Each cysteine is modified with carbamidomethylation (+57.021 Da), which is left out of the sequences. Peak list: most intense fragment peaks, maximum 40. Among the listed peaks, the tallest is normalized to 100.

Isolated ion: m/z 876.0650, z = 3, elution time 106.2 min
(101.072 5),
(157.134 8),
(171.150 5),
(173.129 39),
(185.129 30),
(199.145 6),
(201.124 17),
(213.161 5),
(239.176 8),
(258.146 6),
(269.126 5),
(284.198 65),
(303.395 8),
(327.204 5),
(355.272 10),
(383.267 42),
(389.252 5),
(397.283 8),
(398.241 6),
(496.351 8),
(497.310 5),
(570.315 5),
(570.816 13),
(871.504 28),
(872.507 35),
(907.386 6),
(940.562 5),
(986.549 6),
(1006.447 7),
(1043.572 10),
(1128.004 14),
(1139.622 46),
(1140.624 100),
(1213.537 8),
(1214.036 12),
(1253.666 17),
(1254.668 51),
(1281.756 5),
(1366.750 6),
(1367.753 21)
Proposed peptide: TVGNPFDLNTEQGPQVNEEQMEK + a sodium ion in place of a proton (+21.982 Da) (site open)
Reliability: low
Neutral mass: 2625.173 Da
Labelled peaks: 173.129: a2; 201.124: b2; 1128.004: y19 2+; 1214.036: y21 2+ M+1; 1213.537: y21 2+; 1006.447: y8; 907.386: y7; 258.146: b3; 101.072: imm. Q

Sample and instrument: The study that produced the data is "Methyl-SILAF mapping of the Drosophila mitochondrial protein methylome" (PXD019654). The biological source of the sample is Drosophila melanogaster. The protein sample was treated with trypsin for digestion. Ions fragmented via HCD.